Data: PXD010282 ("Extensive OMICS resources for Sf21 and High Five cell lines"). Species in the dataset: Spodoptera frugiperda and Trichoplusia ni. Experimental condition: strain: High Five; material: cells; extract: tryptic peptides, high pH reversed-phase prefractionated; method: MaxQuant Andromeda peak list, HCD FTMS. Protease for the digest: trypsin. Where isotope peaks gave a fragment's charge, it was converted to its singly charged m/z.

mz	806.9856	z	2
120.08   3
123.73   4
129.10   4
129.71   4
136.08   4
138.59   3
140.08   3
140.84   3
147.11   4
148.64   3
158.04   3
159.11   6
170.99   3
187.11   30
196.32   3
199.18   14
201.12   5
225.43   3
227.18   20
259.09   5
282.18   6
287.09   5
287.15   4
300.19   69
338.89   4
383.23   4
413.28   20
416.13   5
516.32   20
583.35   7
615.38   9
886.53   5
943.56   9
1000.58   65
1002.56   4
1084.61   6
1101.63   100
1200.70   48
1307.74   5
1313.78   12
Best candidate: SVILVTGGTGLVGQAIK (0.99)
PTMs: none | Formula: C72H129N19O22 | Precursor mass error: +0.4 ppm | Explained intensity: 84% | Backbone bonds with an ion: 10 of 16 | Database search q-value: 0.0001 | Neutral mass: 1611.957 Da
What each peak is: y1-H2O (129.10); y1 (147.11); a2 (159.11); b2 (187.11); internal-IL-CO (199.18); internal-VT (201.12); internal-IL (227.18); b3-H2O (282.18); b3 (300.19); b4 (413.28); y5 (516.32); y6 (615.38); y9 (886.53); y10 (943.56); y11 (1000.58); y12-NH3 (1084.61); y12 (1101.63); y13 (1200.70); y14 (1313.78)